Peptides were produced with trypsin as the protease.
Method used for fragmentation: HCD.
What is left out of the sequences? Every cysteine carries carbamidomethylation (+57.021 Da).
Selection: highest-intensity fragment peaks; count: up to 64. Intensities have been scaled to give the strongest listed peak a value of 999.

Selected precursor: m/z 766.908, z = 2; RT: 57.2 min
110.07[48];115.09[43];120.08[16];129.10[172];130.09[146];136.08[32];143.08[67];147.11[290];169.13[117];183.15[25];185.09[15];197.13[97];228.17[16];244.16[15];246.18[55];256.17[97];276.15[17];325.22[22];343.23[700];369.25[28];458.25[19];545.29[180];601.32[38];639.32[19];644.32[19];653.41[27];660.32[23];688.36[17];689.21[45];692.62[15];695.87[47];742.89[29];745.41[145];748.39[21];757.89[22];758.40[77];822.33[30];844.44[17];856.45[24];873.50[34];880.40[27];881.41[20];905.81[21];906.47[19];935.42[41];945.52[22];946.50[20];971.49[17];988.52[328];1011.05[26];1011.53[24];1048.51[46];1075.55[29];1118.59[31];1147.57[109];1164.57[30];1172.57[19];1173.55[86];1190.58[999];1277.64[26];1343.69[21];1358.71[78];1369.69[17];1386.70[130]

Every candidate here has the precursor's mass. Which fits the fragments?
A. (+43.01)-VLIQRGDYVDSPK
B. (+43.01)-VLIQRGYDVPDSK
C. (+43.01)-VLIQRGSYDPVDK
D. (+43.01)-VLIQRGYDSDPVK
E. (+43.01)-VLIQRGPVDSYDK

D, that is, (+43.01)-VLIQRGYDSDPVK.

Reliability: 99%
Peak identities: {"147.11": "y1", "246.18": "y2", "343.23": "y3", "545.29": "y5", "660.32": "y6", "1164.57": "y10", "1277.64": "y11", "639.32": "y11^2", "695.87": "y12^2", "143.08": "b1", "256.17": "b2", "369.25": "b3", "653.41": "b5", "873.50": "b7", "988.52": "b8", "1075.55": "b9", "1190.58": "b10", "644.32": "b11^2", "1386.70": "b12", "129.10": "y1-H2O", "130.09": "y1-NH3", "325.22": "y3-H2O", "971.49": "b8-NH3", "1172.57": "b10-H2O", "1173.55": "b10-NH3", "1369.69": "b12-NH3", "115.09": "a1", "228.17": "a2", "1358.71": "a12", "758.40": "precursor-NH3^2", "169.13": "int(PV-CO)", "197.13": "int(PV)", "136.08": "Y immonium"}